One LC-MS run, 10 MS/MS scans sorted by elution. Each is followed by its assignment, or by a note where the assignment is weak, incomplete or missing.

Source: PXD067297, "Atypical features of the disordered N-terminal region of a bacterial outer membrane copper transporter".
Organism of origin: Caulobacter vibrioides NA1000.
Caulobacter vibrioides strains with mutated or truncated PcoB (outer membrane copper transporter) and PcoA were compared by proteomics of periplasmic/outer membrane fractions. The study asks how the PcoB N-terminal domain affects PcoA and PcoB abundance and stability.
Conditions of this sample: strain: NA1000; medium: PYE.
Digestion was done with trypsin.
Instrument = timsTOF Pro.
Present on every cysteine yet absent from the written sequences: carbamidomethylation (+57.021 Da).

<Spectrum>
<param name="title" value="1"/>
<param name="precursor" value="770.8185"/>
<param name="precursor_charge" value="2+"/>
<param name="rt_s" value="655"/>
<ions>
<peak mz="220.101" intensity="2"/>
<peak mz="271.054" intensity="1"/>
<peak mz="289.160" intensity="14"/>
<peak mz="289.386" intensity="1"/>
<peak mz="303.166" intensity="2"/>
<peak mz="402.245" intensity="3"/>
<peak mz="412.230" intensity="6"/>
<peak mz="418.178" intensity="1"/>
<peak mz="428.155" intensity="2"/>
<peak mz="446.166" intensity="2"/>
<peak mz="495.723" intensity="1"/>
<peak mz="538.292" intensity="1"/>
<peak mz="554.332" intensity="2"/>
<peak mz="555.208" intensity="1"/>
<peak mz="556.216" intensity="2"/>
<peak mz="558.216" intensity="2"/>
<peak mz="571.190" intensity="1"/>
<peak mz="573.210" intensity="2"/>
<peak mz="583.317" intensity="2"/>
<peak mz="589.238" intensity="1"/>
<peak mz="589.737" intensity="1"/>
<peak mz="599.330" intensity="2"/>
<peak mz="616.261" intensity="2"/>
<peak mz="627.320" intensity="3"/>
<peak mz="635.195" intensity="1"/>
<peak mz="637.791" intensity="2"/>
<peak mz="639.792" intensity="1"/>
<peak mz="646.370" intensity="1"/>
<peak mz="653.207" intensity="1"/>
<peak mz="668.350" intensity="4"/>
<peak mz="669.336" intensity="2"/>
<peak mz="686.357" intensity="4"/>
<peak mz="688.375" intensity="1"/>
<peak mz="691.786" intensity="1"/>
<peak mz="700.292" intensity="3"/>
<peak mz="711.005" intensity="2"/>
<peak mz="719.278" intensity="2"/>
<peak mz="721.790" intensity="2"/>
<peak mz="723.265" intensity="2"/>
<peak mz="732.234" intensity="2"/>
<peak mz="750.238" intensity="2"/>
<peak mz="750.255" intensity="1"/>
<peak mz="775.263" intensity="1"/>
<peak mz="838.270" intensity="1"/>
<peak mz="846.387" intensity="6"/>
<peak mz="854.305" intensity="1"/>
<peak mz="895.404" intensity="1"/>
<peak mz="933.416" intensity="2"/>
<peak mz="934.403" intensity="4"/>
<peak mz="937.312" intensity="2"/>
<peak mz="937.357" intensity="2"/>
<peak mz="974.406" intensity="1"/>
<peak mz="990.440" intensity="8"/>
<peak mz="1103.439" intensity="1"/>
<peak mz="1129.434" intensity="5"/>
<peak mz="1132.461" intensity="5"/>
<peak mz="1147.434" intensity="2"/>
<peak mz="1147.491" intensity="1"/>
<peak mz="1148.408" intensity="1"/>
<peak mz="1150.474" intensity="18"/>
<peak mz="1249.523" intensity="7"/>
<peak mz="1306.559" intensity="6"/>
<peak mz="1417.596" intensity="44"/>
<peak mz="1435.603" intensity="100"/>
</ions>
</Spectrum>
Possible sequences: not identified

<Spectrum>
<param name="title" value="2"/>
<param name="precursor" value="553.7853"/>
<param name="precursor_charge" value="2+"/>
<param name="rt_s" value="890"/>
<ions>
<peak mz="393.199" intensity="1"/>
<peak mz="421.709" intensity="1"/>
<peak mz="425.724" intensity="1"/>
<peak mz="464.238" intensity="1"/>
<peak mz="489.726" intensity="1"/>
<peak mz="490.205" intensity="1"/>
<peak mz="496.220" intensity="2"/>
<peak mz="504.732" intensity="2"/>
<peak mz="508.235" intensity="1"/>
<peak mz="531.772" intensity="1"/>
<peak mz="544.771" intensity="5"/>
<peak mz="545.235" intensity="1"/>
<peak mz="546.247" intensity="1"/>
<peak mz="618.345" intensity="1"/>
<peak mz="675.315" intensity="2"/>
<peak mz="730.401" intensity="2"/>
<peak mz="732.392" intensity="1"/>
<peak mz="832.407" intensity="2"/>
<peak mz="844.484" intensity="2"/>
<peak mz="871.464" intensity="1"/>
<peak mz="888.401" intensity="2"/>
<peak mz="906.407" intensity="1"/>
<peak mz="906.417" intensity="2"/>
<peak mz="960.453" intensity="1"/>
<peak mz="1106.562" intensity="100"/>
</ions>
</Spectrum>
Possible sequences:
1) MSRDEVLTR - 70%
2) another sequence or form - 30%
Fragment ions:
| m/z | ion |
|---|---|
| 490.205 | b4 |
| 544.771 | p-H2O^2 |
| 732.392 | y6 |
| 871.464 | y7-NH3 |
| 1106.562 | p |

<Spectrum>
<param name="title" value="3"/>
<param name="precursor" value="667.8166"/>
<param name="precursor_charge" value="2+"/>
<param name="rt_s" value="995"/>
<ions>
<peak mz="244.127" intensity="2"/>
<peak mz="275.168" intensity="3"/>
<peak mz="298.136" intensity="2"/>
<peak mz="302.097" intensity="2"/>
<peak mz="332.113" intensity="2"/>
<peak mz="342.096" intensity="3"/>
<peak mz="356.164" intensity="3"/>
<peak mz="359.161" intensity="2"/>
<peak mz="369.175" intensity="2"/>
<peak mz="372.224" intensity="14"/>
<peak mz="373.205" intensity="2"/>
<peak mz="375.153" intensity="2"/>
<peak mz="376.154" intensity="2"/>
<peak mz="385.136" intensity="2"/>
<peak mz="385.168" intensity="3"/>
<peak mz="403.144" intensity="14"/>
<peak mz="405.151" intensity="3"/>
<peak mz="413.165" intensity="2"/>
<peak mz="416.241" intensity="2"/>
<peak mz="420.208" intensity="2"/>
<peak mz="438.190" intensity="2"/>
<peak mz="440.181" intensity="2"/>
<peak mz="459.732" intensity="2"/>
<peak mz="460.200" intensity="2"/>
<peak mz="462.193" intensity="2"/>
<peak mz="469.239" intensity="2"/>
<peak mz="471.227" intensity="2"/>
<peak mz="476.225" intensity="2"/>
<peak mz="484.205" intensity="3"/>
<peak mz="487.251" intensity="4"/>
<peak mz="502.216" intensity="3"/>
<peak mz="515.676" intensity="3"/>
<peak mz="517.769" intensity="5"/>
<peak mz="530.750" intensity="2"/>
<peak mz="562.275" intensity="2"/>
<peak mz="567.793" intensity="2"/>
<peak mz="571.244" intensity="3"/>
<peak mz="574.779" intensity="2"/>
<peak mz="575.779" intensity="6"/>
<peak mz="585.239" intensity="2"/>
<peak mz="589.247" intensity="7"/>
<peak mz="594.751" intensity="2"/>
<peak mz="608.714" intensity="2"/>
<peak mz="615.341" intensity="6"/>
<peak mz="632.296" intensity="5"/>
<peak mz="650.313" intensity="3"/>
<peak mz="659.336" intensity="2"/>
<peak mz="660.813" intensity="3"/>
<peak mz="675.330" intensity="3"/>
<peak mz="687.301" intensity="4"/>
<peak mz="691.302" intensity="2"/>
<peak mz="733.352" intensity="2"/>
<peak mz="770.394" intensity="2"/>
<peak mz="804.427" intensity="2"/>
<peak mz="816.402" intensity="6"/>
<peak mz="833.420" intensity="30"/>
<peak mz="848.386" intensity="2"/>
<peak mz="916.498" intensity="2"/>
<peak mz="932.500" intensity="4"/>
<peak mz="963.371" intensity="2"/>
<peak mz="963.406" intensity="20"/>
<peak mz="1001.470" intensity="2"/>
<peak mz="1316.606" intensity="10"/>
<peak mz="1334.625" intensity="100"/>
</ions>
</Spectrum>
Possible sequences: none found

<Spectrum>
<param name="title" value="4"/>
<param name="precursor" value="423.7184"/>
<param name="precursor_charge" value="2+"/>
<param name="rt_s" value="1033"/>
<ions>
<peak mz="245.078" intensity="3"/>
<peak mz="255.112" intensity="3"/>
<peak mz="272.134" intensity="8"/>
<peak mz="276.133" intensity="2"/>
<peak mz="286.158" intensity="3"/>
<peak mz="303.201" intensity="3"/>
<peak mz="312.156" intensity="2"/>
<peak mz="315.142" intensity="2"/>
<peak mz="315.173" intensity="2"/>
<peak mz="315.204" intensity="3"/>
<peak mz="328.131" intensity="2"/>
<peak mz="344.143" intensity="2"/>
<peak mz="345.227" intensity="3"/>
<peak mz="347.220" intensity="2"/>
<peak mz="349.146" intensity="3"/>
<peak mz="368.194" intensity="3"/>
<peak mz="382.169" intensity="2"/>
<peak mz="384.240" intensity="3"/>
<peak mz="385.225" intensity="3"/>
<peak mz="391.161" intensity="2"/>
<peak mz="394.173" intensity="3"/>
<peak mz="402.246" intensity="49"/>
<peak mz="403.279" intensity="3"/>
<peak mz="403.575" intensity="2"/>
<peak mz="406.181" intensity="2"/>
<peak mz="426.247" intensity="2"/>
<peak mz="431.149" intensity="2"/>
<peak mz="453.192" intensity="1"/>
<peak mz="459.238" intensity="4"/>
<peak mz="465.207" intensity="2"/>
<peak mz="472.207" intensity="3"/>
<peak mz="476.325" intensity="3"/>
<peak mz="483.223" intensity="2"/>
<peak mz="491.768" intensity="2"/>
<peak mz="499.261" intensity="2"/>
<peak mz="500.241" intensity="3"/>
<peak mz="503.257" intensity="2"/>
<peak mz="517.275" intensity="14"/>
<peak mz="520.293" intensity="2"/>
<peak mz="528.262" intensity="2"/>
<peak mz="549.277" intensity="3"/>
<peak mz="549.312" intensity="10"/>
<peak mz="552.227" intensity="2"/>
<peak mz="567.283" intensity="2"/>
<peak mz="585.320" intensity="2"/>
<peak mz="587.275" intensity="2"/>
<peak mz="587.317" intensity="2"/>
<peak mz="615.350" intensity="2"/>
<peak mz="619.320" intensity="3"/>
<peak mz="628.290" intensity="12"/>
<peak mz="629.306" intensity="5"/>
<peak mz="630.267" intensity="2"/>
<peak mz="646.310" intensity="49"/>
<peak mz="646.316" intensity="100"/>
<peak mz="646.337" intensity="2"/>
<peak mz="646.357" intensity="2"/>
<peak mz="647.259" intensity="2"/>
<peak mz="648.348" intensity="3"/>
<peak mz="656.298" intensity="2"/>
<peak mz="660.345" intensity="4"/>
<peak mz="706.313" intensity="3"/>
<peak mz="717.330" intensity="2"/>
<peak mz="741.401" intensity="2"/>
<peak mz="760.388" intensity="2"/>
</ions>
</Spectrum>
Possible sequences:
1) SIEDLNR - 50%
2) another sequence or form - 50%
Fragment ions:
| m/z | ion |
|---|---|
| 245.078 | internal ED |
| 272.134 | y2-NH3 |
| 312.156 | b3-H2O |
| 315.142 | y5-NH3^2 |
| 385.225 | y3-NH3 |
| 402.246 | y3 |
| 472.207 | internal EDLN |
| 499.261 | y4-H2O |
| 500.241 | y4-NH3 |
| 517.275 | y4 |
| 646.316 | y5 |
| 741.401 | y6-H2O |

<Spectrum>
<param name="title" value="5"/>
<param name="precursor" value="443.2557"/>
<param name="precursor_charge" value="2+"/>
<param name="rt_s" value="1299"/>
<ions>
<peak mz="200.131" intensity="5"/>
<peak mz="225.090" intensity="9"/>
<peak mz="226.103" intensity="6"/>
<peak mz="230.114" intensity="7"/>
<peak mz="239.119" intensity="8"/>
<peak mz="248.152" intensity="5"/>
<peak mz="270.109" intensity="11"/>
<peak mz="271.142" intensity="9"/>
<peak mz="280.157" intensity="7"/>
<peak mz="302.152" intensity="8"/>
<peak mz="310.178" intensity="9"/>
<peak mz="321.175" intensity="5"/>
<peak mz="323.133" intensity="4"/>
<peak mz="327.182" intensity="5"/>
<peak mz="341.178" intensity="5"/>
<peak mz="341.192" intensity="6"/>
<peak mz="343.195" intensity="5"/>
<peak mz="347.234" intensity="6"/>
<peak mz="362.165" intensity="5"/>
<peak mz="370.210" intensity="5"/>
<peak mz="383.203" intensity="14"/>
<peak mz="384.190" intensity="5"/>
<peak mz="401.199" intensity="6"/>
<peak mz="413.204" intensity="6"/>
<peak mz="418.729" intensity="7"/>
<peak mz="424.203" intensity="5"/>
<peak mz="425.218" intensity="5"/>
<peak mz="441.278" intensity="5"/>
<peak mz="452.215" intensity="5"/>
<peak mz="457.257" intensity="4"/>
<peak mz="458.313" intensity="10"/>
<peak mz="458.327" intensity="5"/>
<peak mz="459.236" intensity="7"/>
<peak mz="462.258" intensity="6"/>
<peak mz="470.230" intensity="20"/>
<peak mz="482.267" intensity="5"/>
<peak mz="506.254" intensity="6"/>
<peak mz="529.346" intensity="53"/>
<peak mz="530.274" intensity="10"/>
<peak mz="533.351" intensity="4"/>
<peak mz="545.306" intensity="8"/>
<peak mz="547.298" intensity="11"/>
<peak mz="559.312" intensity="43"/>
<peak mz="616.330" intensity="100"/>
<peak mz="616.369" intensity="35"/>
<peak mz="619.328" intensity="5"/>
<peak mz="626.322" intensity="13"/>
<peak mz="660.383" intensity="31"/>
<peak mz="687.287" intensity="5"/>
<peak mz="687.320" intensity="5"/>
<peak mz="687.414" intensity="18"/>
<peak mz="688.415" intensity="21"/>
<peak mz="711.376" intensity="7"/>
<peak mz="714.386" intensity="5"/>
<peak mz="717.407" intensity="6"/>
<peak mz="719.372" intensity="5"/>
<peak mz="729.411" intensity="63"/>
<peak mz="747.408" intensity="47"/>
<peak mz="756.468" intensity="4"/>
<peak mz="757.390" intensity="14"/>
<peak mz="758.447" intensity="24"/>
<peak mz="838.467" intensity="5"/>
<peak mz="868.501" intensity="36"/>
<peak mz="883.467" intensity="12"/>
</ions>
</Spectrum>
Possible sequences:
1) GVIGPDVTK - 85%
2) another sequence or form - 15%
Elemental formula: C39H68N10O13
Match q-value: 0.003
From protein: Oligopeptide transporter (CCNA_02729, A0A0H3CBB6)
Fragment ions:
| m/z | ion |
|---|---|
| 270.109 | internal GPD |
| 280.157 | y5^2 |
| 347.234 | y3 |
| 413.204 | internal PDVT |
| 462.258 | y4 |
| 559.312 | y5 |
| 616.330 | y6 |
| 729.411 | y7 |

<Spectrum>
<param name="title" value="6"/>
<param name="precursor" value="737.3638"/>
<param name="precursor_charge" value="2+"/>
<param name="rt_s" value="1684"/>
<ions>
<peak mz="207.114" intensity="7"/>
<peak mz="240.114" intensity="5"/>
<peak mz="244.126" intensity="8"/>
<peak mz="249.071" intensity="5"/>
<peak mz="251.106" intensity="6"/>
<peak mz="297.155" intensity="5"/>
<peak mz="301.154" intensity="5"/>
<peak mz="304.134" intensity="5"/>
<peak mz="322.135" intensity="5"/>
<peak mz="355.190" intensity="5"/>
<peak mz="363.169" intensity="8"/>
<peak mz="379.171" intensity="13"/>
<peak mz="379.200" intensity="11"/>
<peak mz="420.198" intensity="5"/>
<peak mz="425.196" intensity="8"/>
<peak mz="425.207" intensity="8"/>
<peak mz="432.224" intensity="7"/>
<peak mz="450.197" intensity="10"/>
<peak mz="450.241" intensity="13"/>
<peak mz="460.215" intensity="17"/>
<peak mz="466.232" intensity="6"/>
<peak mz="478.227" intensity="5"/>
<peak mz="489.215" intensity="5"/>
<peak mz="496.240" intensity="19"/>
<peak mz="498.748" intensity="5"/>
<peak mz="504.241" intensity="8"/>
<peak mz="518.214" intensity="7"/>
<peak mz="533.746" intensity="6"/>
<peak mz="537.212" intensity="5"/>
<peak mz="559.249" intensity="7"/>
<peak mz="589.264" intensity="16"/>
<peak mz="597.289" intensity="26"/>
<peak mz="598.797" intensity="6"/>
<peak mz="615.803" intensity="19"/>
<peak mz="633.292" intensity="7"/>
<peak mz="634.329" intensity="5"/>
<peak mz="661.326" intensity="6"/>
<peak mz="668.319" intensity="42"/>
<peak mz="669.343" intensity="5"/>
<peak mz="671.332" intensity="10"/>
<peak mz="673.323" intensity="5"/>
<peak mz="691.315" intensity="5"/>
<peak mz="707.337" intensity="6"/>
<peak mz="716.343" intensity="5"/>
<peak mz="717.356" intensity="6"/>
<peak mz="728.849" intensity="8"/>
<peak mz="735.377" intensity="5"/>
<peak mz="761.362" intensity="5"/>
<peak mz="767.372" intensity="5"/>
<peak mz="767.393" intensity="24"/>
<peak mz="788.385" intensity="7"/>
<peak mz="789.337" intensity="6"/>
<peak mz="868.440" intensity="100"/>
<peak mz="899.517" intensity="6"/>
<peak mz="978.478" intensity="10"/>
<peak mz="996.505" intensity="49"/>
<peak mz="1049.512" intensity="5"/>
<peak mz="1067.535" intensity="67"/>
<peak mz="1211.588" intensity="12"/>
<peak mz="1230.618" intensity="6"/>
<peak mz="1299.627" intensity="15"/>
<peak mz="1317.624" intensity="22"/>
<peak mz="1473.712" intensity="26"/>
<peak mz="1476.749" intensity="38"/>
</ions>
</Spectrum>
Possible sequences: no peptide assigned

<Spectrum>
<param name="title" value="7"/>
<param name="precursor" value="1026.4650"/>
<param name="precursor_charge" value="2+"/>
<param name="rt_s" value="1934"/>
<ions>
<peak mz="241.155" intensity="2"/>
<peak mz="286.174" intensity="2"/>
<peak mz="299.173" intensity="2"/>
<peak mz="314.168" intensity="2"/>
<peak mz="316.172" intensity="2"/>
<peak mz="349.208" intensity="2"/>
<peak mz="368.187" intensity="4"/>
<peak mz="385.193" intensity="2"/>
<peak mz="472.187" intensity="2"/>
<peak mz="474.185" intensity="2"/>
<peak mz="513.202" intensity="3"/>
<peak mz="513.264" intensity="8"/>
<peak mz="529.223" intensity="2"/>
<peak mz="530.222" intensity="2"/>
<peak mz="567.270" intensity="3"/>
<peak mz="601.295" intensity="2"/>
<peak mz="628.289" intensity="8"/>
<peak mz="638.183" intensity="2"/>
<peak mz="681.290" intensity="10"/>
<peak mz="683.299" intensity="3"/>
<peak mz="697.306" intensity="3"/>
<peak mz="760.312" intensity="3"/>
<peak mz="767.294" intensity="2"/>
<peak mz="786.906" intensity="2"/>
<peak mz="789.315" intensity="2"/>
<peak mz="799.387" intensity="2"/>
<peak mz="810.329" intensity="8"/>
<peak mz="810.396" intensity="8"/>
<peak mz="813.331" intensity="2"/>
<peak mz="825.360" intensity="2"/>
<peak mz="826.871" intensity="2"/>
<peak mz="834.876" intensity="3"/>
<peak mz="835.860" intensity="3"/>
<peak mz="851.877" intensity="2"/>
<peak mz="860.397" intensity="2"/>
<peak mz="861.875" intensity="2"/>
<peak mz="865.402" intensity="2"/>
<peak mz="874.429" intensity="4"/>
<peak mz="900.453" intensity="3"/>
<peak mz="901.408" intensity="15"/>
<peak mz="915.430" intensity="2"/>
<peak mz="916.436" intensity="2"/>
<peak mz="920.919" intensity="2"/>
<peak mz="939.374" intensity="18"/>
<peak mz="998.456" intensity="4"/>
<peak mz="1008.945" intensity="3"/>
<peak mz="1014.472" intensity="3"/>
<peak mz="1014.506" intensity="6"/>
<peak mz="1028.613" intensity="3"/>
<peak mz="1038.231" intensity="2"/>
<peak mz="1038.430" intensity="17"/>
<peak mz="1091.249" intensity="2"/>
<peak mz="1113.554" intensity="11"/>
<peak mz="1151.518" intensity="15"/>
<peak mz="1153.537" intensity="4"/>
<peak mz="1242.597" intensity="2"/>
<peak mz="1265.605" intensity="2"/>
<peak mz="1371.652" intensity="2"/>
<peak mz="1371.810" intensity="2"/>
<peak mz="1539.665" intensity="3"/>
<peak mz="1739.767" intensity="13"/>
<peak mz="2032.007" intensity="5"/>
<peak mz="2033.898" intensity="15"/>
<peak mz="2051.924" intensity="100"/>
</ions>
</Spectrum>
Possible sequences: unassigned

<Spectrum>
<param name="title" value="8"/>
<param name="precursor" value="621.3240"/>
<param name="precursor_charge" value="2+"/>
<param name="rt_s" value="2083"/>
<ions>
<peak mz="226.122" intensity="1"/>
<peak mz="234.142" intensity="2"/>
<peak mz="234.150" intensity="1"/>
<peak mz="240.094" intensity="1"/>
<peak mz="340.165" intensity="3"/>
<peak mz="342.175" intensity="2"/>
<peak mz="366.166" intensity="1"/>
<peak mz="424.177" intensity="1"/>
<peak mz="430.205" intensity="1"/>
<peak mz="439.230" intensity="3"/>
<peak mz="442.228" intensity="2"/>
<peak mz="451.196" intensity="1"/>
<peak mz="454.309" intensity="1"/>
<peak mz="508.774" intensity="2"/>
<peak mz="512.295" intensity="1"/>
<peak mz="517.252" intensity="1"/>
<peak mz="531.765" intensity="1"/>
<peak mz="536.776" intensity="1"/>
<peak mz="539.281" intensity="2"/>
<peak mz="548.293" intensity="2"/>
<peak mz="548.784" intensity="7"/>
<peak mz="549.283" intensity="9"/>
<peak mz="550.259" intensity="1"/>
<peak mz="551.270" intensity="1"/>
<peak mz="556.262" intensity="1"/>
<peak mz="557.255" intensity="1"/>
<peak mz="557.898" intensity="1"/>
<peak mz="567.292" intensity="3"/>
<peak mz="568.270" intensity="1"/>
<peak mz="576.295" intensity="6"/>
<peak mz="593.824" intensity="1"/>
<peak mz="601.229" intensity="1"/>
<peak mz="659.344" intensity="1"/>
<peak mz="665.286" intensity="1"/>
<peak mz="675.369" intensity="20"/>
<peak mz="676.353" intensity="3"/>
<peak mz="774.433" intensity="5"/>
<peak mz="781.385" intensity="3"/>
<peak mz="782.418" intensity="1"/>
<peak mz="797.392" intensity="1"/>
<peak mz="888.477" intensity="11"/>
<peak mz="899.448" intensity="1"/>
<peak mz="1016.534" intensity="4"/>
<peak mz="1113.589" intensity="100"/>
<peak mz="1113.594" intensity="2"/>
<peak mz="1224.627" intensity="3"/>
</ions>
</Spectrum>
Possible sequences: none found

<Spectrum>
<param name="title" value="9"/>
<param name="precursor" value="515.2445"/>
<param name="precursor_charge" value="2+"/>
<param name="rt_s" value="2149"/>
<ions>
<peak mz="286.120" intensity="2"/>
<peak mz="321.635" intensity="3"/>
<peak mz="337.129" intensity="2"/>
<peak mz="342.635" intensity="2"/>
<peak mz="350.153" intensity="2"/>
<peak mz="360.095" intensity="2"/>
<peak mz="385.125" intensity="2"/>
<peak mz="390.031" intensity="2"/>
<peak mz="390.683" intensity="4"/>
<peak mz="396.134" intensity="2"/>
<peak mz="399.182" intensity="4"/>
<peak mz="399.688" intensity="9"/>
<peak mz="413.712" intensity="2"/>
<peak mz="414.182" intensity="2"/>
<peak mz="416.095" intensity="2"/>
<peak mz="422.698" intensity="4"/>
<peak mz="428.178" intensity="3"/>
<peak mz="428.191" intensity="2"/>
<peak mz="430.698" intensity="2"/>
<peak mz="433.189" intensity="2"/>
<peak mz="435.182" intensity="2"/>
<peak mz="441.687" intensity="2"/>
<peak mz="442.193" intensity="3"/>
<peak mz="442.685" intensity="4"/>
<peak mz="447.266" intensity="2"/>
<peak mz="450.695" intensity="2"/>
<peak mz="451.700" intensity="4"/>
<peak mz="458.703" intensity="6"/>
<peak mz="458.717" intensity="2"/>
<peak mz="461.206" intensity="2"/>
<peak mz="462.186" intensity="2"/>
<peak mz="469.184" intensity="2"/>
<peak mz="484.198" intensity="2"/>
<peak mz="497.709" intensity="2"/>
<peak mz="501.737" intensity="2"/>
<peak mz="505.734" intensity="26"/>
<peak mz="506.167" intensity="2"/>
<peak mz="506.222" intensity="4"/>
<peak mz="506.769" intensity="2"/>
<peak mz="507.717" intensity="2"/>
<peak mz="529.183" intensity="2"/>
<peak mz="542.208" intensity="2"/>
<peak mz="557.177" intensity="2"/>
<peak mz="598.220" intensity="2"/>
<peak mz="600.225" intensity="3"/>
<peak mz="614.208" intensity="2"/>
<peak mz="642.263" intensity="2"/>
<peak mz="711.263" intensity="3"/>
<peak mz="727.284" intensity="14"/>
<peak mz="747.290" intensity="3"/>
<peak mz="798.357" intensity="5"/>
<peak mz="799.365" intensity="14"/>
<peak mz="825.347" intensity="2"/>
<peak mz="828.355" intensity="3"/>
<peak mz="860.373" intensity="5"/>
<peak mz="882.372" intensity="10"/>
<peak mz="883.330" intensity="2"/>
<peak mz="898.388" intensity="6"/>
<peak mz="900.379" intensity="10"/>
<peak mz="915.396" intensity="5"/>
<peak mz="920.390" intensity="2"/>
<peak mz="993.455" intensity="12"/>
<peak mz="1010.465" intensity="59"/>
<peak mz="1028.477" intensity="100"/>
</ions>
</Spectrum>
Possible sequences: unidentified

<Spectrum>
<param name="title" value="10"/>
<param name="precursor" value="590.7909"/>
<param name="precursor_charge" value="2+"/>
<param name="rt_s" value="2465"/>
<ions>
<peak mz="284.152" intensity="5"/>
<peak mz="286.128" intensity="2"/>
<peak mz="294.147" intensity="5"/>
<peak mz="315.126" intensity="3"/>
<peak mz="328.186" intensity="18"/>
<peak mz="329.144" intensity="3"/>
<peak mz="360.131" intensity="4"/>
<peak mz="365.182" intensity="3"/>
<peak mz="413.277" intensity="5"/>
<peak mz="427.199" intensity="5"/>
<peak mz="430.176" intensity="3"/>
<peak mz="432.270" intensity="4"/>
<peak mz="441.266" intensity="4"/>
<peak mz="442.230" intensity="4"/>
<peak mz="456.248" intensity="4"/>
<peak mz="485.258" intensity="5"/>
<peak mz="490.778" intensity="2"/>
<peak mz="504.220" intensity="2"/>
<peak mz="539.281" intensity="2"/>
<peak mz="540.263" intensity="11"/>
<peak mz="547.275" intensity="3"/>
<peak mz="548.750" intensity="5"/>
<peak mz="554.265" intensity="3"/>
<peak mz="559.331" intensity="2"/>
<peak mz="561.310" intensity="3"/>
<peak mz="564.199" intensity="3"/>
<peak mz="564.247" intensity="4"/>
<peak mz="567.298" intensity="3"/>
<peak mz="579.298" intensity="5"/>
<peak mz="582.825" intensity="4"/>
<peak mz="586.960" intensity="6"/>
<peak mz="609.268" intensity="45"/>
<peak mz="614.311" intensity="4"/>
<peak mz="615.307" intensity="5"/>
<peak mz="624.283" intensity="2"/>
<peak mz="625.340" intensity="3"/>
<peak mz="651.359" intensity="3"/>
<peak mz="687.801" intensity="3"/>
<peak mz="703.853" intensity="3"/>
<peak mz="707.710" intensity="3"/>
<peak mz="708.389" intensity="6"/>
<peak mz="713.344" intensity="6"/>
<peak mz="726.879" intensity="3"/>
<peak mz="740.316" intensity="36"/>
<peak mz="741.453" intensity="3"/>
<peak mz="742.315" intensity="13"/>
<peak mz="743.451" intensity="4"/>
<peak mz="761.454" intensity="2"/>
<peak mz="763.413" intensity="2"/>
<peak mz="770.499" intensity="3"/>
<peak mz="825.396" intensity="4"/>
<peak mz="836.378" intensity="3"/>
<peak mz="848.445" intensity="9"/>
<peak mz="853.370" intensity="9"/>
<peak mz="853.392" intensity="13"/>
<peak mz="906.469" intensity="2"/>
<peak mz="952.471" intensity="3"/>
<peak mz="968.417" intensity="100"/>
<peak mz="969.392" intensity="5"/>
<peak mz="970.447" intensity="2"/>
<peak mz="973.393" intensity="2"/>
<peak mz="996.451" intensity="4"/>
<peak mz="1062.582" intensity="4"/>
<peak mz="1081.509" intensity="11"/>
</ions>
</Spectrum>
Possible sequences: not identified